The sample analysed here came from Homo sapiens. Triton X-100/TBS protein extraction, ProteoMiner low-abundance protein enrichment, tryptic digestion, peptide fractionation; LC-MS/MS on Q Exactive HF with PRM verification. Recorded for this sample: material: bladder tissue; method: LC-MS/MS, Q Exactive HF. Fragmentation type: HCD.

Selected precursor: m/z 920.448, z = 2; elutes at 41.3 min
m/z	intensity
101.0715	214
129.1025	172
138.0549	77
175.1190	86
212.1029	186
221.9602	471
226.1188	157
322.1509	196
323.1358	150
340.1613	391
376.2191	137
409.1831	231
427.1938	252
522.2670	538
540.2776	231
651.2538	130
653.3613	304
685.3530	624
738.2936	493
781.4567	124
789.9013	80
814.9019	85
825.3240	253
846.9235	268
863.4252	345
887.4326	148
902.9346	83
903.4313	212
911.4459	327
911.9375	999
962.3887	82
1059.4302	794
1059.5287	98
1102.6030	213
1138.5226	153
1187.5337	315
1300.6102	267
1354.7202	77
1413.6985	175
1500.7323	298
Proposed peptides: {"NPQSILKPHSPTYNDE": "firm, 99%"}
Elemental formula: C80H122N22O28 | Calculated mass: 1838.8799 Da | Explained intensity: 76% | Protein match: Ubiquinol-cytochrome c reductase complex assembly factor 1 (UQCC1, Q9NVA1) | Neutral mass: 1838.881 Da
Peak labels:
101.0715	214	imm. Q
129.1025	172	?
138.0549	77	?
175.1190	86	?
212.1029	186	b2
221.9602	471	?
226.1188	157	int. PQ
322.1509	196	b3-H2O
323.1358	150	b3-NH3
340.1613	391	b3
376.2191	137	?
409.1831	231	b4-H2O
427.1938	252	b4
522.2670	538	b5-H2O
540.2776	231	b5
651.2538	130	?
653.3613	304	b6
685.3530	624	?
738.2936	493	y6
781.4567	124	b7
789.9013	80	?
814.9019	85	y14²⁺
825.3240	253	y7
846.9235	268	b15²⁺
863.4252	345	y15²⁺
887.4326	148	?
902.9346	83	?
903.4313	212	?
911.4459	327	precursor-H2O²⁺
911.9375	999	precursor-NH3²⁺
962.3887	82	y8
1059.4302	794	y9
1059.5287	98	?
1102.6030	213	b10
1138.5226	153	?
1187.5337	315	y10
1300.6102	267	y11
1354.7202	77	?
1413.6985	175	y12
1500.7323	298	y13